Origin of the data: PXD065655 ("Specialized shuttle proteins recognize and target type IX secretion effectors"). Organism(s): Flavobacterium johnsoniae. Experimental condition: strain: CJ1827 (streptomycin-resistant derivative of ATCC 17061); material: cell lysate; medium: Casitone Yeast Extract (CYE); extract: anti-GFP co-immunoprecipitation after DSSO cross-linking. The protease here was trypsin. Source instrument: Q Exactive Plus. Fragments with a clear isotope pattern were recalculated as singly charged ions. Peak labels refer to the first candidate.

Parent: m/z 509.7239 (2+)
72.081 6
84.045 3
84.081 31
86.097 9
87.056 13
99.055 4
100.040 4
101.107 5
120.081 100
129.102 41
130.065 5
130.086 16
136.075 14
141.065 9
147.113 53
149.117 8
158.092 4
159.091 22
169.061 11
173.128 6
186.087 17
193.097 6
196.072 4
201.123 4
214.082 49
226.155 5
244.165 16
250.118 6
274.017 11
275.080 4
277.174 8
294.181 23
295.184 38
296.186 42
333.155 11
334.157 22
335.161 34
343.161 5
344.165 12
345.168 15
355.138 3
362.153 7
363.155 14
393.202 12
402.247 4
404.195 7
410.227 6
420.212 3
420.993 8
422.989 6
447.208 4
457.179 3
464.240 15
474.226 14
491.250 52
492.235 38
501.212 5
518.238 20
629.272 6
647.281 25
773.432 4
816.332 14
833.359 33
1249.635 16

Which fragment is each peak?
y1+ (147.113); y2+ (244.165); y3+ (404.195); y4+ (518.238); y5+ (647.281); y6+ (833.359); b2+ (186.087); b4+ (501.212); y1-H2O+ (129.102); y1-NH3+ (130.086); y2-H2O+ (226.155); y5-H2O+ (629.272); y6-NH3+ (816.332); b2-NH3+ (169.061); b3-NH3+ (355.138); a2+ (158.092); imm E-H2O (84.045); imm K-NH3 (84.081); imm N (87.056); imm K (101.107); imm W (159.091)

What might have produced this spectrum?
1. ANWENC[Carbamidomethyl]PK, 99%